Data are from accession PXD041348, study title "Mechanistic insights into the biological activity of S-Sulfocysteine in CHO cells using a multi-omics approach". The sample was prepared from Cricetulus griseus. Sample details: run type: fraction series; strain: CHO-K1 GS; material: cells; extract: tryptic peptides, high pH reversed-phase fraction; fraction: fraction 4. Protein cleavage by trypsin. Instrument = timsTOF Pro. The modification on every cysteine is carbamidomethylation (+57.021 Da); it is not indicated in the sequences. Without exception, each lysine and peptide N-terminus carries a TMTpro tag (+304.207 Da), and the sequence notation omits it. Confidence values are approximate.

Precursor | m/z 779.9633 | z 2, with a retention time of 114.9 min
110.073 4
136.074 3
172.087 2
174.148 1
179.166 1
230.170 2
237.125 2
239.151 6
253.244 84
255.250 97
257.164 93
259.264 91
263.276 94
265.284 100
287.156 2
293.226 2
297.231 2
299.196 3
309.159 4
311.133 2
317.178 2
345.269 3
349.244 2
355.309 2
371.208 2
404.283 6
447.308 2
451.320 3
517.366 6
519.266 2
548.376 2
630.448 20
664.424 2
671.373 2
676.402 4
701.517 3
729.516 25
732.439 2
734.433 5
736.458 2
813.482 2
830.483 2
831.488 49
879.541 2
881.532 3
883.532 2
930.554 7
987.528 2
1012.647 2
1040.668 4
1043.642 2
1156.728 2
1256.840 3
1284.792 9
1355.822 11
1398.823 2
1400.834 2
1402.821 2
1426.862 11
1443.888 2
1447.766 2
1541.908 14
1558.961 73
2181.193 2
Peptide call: VGKFPFAAN [uncertain]
Labelled peaks: b1 at 404.283 | b4 at 1040.668 | b6 at 1284.792 | b7 at 1355.822 | b8 at 1426.862